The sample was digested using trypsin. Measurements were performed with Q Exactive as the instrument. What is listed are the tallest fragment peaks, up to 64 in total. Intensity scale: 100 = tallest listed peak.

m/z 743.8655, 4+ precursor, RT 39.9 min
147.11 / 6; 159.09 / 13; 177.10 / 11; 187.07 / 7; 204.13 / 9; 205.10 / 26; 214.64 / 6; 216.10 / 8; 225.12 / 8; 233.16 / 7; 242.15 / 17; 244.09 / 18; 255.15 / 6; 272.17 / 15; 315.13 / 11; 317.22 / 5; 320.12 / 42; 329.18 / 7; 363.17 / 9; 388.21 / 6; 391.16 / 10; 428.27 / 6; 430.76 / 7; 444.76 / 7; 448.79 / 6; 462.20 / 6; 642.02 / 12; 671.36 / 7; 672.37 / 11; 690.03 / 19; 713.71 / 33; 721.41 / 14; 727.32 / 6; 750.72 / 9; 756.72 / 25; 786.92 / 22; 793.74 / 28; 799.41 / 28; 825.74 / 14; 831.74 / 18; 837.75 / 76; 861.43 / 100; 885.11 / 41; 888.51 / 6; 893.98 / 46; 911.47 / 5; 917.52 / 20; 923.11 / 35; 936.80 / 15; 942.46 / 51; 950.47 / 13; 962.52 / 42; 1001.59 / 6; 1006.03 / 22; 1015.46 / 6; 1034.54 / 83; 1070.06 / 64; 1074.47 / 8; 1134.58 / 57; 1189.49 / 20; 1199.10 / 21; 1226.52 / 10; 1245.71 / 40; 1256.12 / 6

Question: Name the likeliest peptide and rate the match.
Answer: FGDAANEEAGSHLTMVSTEEILLERPR, probability 0.99

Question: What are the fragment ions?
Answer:
177.10: a2
187.07: internal DA
205.10: b2
214.64: y3^2
216.10: internal AGS
244.09: internal NE
255.15: y2-NH3
272.17: y2
315.13: internal ANE
320.12: b3
363.17: a4
391.16: b4
428.27: y3
448.79: y7^2
462.20: b5
642.02: y16^3
690.03: y18^3
713.71: y19^3
721.41: y12^2
756.72: y20^3
786.92: y13^2
837.75: y22^3
861.43: y23^3
885.11: y24^3
893.98: y15^2
942.46: y26^3
962.52: y16^2
1006.03: y17^2
1034.54: y18^2
1070.06: y19^2
1134.58: y20^2
1199.10: y21^2
1256.12: y22^2